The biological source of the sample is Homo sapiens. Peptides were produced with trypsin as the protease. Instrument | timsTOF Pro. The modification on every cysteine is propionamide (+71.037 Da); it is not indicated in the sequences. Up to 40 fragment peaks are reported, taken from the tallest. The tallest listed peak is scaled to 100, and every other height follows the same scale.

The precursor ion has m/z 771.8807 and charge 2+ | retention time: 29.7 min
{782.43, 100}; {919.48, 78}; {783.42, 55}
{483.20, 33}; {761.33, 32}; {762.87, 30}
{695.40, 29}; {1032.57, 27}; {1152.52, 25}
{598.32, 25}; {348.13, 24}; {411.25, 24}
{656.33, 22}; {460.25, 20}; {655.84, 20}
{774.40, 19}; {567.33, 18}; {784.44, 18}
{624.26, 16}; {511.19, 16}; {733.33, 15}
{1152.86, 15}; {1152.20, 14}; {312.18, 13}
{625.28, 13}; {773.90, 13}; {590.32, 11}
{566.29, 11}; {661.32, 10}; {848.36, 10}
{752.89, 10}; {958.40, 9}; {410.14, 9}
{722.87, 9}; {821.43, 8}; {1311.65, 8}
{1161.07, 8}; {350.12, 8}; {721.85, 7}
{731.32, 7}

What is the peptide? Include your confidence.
{"TMDYLHSQGVVHR": 0.99}

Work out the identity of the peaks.
312.18 -> y2, 348.13 -> b3, 411.25 -> y3, 460.25 -> y8(2+), 483.20 -> a4, 511.19 -> b4, 567.33 -> y5, 598.32 -> y10(2+), 624.26 -> b5, 655.84 -> y11(2+), 695.40 -> y6, 733.33 -> a6, 761.33 -> b6, 762.87 -> prec-18(2+), 782.43 -> y7, 848.36 -> b7, 919.48 -> y8, 958.40 -> b8-18, 1032.57 -> y9

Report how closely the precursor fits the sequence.
+3.9 ppm, based on a calculated m/z of 771.8777.